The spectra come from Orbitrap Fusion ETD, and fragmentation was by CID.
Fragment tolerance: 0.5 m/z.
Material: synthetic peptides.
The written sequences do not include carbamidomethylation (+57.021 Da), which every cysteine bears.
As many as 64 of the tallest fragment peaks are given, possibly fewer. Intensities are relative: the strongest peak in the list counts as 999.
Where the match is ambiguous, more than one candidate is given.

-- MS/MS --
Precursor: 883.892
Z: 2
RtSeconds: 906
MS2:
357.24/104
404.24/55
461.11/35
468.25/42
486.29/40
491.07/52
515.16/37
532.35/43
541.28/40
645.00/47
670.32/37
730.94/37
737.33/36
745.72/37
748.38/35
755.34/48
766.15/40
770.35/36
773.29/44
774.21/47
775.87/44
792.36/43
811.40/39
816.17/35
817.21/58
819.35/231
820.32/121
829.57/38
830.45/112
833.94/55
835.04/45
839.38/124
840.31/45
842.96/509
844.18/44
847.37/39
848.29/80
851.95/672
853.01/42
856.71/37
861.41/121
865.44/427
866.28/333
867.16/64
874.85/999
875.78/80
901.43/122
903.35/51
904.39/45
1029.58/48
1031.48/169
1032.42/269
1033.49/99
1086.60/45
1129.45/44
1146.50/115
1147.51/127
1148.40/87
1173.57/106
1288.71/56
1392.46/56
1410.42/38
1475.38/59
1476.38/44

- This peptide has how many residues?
  Peptide length = 16 residues.

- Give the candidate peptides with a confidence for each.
  ESM[Oxidation]DDSGKASQEEPLK (very strong)

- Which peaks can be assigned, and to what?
  m/z 357.24: y3
m/z 461.11: b4-H2O
m/z 468.25: y4-H2O
m/z 486.29: y4
m/z 645.00: y12^2
m/z 775.87: y14^2
m/z 819.35: y15^2
m/z 830.45: y7
m/z 848.29: b8-H2O
m/z 874.85: parent-H2O^2
m/z 901.43: y8
m/z 1029.58: y9
m/z 1086.60: y10
m/z 1173.57: y11
m/z 1288.71: y12
m/z 1392.46: b13-H2O
m/z 1410.42: b13

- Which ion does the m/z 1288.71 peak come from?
  At m/z 1288.71: y12, corresponding to the last 12 residues (DSGKASQEEPLK), charge 1+.

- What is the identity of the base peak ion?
  Peak at m/z 874.85, assigned parent-H2O^2: the whole peptide after loss of water.